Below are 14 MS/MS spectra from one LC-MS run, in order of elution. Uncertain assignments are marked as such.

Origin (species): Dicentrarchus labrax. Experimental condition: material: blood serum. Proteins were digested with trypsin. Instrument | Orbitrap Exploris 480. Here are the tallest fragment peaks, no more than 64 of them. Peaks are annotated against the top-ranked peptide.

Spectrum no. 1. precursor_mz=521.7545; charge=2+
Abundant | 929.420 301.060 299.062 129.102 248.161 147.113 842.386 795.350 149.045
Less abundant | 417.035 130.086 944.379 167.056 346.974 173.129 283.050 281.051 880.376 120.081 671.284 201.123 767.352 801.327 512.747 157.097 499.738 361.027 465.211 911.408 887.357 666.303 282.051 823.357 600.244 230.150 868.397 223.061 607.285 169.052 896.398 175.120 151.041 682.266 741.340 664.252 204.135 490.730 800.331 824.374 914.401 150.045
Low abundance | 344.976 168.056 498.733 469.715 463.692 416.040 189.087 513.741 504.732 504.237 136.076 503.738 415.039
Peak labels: 147.11 -> y1, 248.16 -> y2, 741.34 -> y6, 842.39 -> y7, 929.42 -> y8, 465.21 -> y8++, 201.12 -> b2, 795.35 -> b7, 896.40 -> b8, 129.10 -> y1-H2O, 130.09 -> y1-NH3, 230.15 -> y2-H2O, 824.37 -> y7-H2O, 911.41 -> y8-H2O, 173.13 -> a2, 767.35 -> a7, 868.40 -> a8, 512.75 -> parent-H2O++
Assignment: ISTNVEETK + a sodium ion in place of a proton (+21.982 Da) (site open) (highly likely)
Organism: Dicentrarchus labrax

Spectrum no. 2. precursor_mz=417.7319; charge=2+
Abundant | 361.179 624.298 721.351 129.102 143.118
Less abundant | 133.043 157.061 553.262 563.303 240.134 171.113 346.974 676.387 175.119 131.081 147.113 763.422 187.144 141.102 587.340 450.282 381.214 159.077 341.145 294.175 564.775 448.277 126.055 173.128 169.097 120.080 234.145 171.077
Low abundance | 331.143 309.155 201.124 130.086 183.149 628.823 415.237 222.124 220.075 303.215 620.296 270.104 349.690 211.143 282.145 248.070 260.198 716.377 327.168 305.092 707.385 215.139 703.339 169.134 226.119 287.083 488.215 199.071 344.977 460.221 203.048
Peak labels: 147.11 -> y1, 260.20 -> y2, 448.28 -> y4, 563.30 -> y5, 676.39 -> y6, 763.42 -> y7, 159.08 -> b2, 129.10 -> y1-H2O, 130.09 -> y1-NH3, 131.08 -> a2
Assignment: ASLDSTLK (highly likely)
Elemental formula: C35H63N9O14
Calculated monoisotopic mass: 833.4494 Da
Organism: Dicentrarchus labrax

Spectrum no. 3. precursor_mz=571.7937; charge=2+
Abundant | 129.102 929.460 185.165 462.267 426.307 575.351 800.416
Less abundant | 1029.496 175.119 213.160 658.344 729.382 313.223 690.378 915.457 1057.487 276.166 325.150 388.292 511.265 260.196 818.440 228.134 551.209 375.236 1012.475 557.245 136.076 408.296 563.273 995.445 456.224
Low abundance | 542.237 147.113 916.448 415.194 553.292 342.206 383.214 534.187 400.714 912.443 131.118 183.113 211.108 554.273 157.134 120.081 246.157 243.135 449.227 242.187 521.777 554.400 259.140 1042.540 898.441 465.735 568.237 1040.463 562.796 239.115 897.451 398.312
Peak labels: 175.12 -> y1, 276.17 -> y2, 375.24 -> y3, 462.27 -> y4, 575.35 -> y5, 690.38 -> y6, 818.44 -> y7, 915.46 -> y8, 1029.50 -> y9, 228.13 -> b2, 325.15 -> b3, 568.24 -> b5, 259.14 -> y2-NH3, 400.71 -> y7-H2O++, 897.45 -> y8-H2O, 449.23 -> y8-H2O++, 1012.48 -> y9-NH3, 211.11 -> b2-NH3, 551.21 -> b5-NH3
Assignment: INN(-17.03)QDISVTR (more likely than not)

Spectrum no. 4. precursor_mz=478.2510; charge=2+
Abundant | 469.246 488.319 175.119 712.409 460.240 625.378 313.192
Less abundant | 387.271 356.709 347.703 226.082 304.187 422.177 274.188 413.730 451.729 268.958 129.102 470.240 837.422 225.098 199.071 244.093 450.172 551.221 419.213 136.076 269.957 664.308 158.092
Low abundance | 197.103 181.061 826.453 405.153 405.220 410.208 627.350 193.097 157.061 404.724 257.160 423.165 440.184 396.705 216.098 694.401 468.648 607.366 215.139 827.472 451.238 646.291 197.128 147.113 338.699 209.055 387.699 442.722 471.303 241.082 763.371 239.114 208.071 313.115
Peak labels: 175.12 -> y1, 274.19 -> y2, 387.27 -> y3, 488.32 -> y4, 625.38 -> y5, 313.19 -> y5++, 712.41 -> y6, 356.71 -> y6++, 826.45 -> y7, 413.73 -> y7++, 244.09 -> b2, 158.09 -> y1-NH3, 257.16 -> y2-NH3, 607.37 -> y5-H2O, 304.19 -> y5-H2O++, 694.40 -> y6-H2O, 347.70 -> y6-H2O++, 404.72 -> y7-H2O++, 405.22 -> y7-NH3++, 226.08 -> b2-H2O, 313.12 -> b3-H2O, 450.17 -> b4-H2O, 551.22 -> b5-H2O, 664.31 -> b6-H2O, 763.37 -> b7-H2O, 216.10 -> a2, 469.25 -> parent-H2O++, 197.10 -> internal-SH-CO, 197.13 -> internal-TL-H2O, 215.14 -> internal-TL, 225.10 -> internal-SH, 239.11 -> internal-HT
Assignment: ENSHTLVR (almost certain)
Elemental formula: C39H66N14O14
Calculated monoisotopic mass: 954.4883 Da
Organism: Dicentrarchus labrax

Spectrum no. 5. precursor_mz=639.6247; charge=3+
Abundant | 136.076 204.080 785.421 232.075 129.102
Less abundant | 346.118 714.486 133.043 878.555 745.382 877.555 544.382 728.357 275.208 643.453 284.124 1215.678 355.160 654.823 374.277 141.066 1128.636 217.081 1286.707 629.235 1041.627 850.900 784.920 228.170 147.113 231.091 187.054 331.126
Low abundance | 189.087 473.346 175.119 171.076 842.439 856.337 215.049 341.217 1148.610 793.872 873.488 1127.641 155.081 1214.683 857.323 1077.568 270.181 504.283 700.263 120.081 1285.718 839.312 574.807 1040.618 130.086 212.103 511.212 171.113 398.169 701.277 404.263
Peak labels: 175.12 -> y1, 404.26 -> y3, 745.38 -> y6, 873.49 -> y7, 1077.57 -> y9, 1148.61 -> y10, 574.81 -> y10++, 654.82 -> y11++, 728.36 -> y12++, 793.87 -> y13++, 850.90 -> y14++, 217.08 -> b2, 331.13 -> b3, 189.09 -> a2, 120.08 -> immonium F, 133.04 -> immonium C(cam)
Assignment: TDNMFC(+57.02)AGFKPEDTKR (almost certain)
Elemental formula: C81H125N23O27S2
Calculated monoisotopic mass: 1915.8557 Da
Organism: Dicentrarchus labrax

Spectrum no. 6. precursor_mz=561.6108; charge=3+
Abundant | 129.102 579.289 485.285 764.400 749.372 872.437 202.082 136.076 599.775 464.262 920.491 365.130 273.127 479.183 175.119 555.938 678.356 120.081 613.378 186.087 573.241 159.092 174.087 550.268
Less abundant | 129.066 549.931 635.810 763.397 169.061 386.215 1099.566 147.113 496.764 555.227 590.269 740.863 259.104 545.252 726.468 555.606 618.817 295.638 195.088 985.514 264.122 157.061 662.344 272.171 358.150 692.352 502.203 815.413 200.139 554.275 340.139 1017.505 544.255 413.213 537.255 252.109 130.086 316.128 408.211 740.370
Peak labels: 175.12 -> y1, 272.17 -> y2, 386.22 -> y3, 485.29 -> y4, 613.38 -> y5, 726.47 -> y6, 554.28 -> y9++, 635.81 -> y10++, 692.35 -> y11++, 749.37 -> y12++, 186.09 -> b2, 413.21 -> b4, 599.78 -> b10++, 740.37 -> y12-H2O++, 740.86 -> y12-NH3++, 169.06 -> b2-NH3, 555.61 -> parent-H2O+++, 555.94 -> parent-NH3+++, 136.08 -> immonium Y
Assignment: GQNIYDVELKVNPR + a calcium ion in place of two protons (+37.947 Da) (site open) (highly likely)

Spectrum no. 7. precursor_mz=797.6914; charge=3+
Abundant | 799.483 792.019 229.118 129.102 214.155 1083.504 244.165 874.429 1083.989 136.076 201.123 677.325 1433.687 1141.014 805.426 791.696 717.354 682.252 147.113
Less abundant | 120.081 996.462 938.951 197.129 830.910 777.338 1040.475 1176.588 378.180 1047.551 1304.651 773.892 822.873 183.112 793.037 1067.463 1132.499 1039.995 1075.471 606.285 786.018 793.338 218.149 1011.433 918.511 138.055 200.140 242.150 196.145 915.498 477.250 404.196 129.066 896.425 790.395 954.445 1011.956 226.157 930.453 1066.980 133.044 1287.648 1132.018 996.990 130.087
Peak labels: 147.11 -> y1, 244.17 -> y2, 404.20 -> y3, 677.33 -> y12++, 1011.43 -> y18++, 1075.47 -> y19++, 1132.02 -> y20++, 242.15 -> b2, 129.10 -> y1-H2O, 130.09 -> y1-NH3, 226.16 -> y2-H2O, 214.16 -> a2, 791.70 -> parent-H2O+++, 792.02 -> parent-NH3+++, 120.08 -> immonium F, 133.04 -> immonium C(cam)
Assignment: QIQDDFPGVPTHLDSAVEC(+57.02)PK, carrying a calcium ion in place of two protons (+37.947 Da) at an undetermined site (about even)

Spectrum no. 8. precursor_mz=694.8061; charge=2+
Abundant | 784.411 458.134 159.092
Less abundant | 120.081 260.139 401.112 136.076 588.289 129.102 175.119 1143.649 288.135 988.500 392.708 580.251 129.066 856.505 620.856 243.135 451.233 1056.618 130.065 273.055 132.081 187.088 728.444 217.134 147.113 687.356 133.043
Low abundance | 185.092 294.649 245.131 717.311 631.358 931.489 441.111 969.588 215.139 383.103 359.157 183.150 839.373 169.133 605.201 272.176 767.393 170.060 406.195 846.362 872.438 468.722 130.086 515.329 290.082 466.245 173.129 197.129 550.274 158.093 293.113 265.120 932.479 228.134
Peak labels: 175.12 -> y1, 451.23 -> y3, 588.29 -> y4, 687.36 -> y5, 784.41 -> y6, 392.71 -> y6++, 466.25 -> y7++, 988.50 -> y8, 273.06 -> b2, 401.11 -> b3, 458.13 -> b4, 605.20 -> b5, 158.09 -> y1-NH3, 550.27 -> y9-NH3++, 383.10 -> b3-H2O, 441.11 -> b4-NH3, 169.13 -> internal-PV-CO, 197.13 -> internal-PV, 217.13 -> internal-FP-CO, 245.13 -> internal-FP, 120.08 -> immonium F
Assignment: C(+39.99)EQGFPVHFER (more likely than not)

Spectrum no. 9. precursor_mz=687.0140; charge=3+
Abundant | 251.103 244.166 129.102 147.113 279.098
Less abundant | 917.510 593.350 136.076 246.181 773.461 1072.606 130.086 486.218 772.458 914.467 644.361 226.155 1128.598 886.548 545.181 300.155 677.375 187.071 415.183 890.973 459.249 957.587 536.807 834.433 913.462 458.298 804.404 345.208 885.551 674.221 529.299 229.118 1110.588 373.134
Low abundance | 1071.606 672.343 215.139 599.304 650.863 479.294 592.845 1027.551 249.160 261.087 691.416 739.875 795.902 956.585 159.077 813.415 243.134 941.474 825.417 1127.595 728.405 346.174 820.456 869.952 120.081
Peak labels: 147.11 -> y1, 246.18 -> y2, 691.42 -> y6, 820.46 -> y7, 917.51 -> y8, 834.43 -> y14++, 890.97 -> y15++, 279.10 -> b2, 129.10 -> y1-H2O, 130.09 -> y1-NH3, 261.09 -> b2-H2O, 251.10 -> a2, 120.08 -> immonium F, 136.08 -> immonium Y
Assignment: DYIEELQTKPEFQAVVK plus a sodium ion in place of a proton (+21.982 Da), site not determined (about even)

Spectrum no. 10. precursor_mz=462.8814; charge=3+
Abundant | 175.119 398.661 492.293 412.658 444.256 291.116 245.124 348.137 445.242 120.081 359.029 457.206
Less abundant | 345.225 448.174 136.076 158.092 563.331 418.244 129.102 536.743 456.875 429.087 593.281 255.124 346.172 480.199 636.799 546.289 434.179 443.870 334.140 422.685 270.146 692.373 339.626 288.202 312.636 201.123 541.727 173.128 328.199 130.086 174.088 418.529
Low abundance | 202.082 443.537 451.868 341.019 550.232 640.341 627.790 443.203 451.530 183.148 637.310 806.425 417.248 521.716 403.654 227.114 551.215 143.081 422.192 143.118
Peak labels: 175.12 -> y1, 288.20 -> y2, 345.23 -> y3, 492.29 -> y4, 563.33 -> y5, 692.37 -> y6, 480.20 -> y8++, 536.74 -> y9++, 593.28 -> y10++, 636.80 -> y11++, 202.08 -> b2, 158.09 -> y1-NH3, 328.20 -> y3-NH3, 627.79 -> y11-H2O++, 174.09 -> a2, 456.88 -> parent-H2O+++, 457.21 -> parent-NH3+++, 120.08 -> immonium F
Assignment: NSLLDNEAFGLR with a calcium ion in place of two protons (+37.947 Da); the site is not settled (highly likely)
Organism: Dicentrarchus labrax

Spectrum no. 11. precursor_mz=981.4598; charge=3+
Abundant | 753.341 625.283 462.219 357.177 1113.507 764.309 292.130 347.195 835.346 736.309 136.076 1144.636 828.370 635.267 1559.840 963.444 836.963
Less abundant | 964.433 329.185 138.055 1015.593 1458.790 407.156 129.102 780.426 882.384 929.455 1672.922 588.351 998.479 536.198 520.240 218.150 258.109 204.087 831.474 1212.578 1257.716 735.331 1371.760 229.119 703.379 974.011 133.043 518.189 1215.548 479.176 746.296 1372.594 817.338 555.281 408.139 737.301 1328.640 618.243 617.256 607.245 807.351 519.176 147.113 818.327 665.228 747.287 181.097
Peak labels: 147.11 -> y1, 555.28 -> y5, 828.37 -> y8, 998.48 -> y10, 1113.51 -> y11, 1212.58 -> y12, 1372.59 -> y13, 129.10 -> y1-H2O, 753.34 -> y7-H2O, 258.11 -> b3-H2O, 963.44 -> b17-H2O++, 329.19 -> internal-GIGT, 133.04 -> immonium C(cam), 136.08 -> immonium Y
Assignment: SSTALYEKNGYLLEC(+57.02)VN(+0.98)GIGTDYSGTK selected as M+1 (more likely than not)

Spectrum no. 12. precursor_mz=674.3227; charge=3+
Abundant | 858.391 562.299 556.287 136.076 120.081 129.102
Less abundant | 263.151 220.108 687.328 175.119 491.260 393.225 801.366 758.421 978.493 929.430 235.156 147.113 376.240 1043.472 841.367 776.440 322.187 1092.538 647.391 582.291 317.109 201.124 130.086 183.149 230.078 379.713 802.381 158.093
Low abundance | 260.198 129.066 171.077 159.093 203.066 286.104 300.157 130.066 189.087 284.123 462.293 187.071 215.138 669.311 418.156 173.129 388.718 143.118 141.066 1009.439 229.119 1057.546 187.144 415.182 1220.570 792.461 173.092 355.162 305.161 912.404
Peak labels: 175.12 -> y1, 322.19 -> y2, 393.23 -> y3, 556.29 -> y4, 687.33 -> y5, 801.37 -> y6, 858.39 -> y7, 929.43 -> y8, 1043.47 -> y9, 263.15 -> b2, 376.24 -> b3, 491.26 -> b4, 562.30 -> b5, 776.44 -> b7, 388.72 -> b7++, 978.49 -> b9, 1092.54 -> b10, 582.29 -> b11++, 158.09 -> y1-NH3, 305.16 -> y2-NH3, 841.37 -> y7-NH3, 912.40 -> y8-NH3, 758.42 -> b7-H2O, 379.71 -> b7-H2O++, 235.16 -> a2, 129.07 -> internal-AG, 171.08 -> internal-TS-H2O, 187.07 -> internal-DA, 187.14 -> internal-IT-CO, 189.09 -> internal-TS, 201.12 -> internal-LD-CO, 203.07 -> internal-SD, 215.14 -> internal-IT, 229.12 -> internal-LD, 230.08 -> internal-DN, 300.16 -> internal-LDA, 317.11 -> internal-SDN, 418.16 -> internal-TSDN, 120.08 -> immonium F, 136.08 -> immonium Y
Assignment: (+26.02)-VHLDAITSDNAGNMYAFR (highly likely)
Calculated monoisotopic mass: 2019.9473 Da

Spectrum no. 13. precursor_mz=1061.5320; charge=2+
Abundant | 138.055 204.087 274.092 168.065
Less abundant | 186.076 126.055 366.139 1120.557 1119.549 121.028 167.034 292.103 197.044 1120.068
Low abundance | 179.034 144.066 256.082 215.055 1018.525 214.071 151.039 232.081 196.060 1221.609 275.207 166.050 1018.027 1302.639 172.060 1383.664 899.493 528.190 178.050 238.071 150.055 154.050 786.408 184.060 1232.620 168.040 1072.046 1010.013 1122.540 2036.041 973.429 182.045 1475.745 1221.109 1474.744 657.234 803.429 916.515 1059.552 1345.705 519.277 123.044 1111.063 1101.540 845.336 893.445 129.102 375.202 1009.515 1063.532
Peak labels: no ion series assigned
Assignment: unidentified

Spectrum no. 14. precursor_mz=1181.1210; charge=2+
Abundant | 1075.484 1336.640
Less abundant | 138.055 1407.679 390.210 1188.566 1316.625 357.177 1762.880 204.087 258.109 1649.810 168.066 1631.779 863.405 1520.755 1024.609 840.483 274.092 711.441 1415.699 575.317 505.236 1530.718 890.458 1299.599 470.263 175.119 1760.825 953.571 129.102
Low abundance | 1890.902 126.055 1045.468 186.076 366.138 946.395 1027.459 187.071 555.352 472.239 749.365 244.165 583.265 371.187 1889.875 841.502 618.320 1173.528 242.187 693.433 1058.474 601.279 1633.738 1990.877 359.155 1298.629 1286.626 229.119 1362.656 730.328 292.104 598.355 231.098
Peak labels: 175.12 -> y1, 575.32 -> y5, 890.46 -> y8, 1336.64 -> y12, 1407.68 -> y13, 1520.76 -> y14, 1649.81 -> y15, 1762.88 -> y16, 229.12 -> b2, 357.18 -> b3, 470.26 -> b4, 598.36 -> b5, 711.44 -> b6, 840.48 -> b7, 953.57 -> b8, 1024.61 -> b9, 1631.78 -> y15-H2O, 693.43 -> b6-H2O
Assignment: VEQLKLELAPYADSLDSEALR selected as M+1 (almost certain)
Elemental formula: C104H170N26O36
Calculated monoisotopic mass: 2359.2271 Da
Organism: Dicentrarchus labrax